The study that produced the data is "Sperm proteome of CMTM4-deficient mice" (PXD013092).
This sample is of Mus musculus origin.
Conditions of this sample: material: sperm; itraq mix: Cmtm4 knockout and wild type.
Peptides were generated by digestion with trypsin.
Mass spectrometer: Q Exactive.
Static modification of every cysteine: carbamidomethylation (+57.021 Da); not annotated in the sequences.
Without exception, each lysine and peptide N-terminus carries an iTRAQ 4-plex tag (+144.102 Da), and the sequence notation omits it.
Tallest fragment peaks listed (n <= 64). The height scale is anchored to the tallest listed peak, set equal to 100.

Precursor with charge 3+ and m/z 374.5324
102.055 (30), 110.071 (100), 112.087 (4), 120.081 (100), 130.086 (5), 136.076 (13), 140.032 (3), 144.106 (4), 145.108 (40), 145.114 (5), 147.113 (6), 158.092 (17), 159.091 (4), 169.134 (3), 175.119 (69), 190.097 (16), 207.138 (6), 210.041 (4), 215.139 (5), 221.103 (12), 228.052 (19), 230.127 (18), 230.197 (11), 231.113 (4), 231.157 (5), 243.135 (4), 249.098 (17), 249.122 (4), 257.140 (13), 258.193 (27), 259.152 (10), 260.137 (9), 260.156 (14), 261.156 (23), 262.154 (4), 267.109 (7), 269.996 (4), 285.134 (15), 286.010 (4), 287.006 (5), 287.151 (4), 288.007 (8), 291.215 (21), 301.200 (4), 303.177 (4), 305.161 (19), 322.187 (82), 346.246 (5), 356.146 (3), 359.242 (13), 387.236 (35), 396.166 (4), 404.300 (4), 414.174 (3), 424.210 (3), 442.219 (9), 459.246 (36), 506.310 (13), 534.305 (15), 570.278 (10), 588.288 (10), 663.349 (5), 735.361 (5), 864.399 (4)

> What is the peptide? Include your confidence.
LEFEHFR
P(correct): 99%

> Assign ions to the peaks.
102.06,imm(E)
110.07,imm(H)
112.09,imm(R-NH3)
120.08,imm(F)
145.11,cleaved tag
158.09,y1-NH3
175.12,y1
230.13,y3++
230.20,a1
249.10,internal-EH-H2O
257.14,internal-HF-CO
258.19,b1
267.11,internal-EH
285.13,internal-HF
305.16,y2-NH3
322.19,y2
359.24,a2
387.24,b2
396.17,internal-FEH-H2O
414.17,internal-FEH
442.22,y3-NH3
459.25,y3
506.31,a3
534.31,b3
570.28,y4-H2O
588.29,y4
663.35,b4
735.36,y5
864.40,y6